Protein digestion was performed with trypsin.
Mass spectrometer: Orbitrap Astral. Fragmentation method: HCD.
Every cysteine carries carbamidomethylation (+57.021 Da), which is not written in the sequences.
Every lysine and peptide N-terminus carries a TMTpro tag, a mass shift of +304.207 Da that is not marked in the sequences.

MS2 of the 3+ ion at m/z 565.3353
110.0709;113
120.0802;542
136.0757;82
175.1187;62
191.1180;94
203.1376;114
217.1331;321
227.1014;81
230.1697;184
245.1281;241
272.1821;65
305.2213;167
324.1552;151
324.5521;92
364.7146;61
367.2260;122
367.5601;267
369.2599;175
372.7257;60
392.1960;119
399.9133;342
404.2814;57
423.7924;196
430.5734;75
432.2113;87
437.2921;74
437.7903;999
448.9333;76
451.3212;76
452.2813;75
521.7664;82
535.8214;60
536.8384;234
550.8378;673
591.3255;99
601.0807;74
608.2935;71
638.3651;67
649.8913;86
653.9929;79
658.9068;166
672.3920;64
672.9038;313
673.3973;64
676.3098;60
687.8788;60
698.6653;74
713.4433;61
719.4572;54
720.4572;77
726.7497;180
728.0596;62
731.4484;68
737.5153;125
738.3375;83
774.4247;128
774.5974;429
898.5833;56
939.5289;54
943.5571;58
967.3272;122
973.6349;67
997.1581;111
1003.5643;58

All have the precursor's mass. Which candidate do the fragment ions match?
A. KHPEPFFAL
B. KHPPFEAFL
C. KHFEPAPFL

A; KHPEPFFAL.

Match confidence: good
Interpreted peaks:
437.7903 → b2++
550.8378 → b4++
120.0802 → Imm-F
672.9038 → b6++
369.2599 → b1++
324.1552 → int(PEP)
737.5153 → b1
392.1960 → int(PFF)
203.1376 → y2
110.0709 → Imm-H